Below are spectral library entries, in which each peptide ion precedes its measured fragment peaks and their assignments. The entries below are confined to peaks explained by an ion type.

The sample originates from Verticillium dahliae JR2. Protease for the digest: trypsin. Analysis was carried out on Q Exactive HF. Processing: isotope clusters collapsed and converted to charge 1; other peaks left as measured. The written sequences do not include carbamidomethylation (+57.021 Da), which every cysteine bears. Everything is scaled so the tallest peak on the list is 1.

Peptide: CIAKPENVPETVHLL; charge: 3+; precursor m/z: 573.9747
133.043: 0.108 (a1)
245.187: 0.085 (y2)
246.128: 1.000 (a2)
274.123: 0.328 (b2)
328.151: 0.143 (int. PET)
338.184: 0.124 (int. TVH)
341.147: 0.268 (int. PEN)
345.161: 0.255 (b3)
382.246: 0.481 (y3)
398.689: 0.074 (b7-NH3++)
427.221: 0.117 (int. VPET)
440.218: 0.130 (int. PENV)
564.278: 0.564 (int. PETVH)
582.362: 0.098 (y5)
677.364: 0.393 (int. PETVHL)
699.351: 0.072 (b6)
711.409: 0.102 (y6)
796.372: 0.200 (b7-NH3)
808.458: 0.911 (y7)
813.394: 0.534 (b7)
912.457: 0.094 (b8)
How sure: confident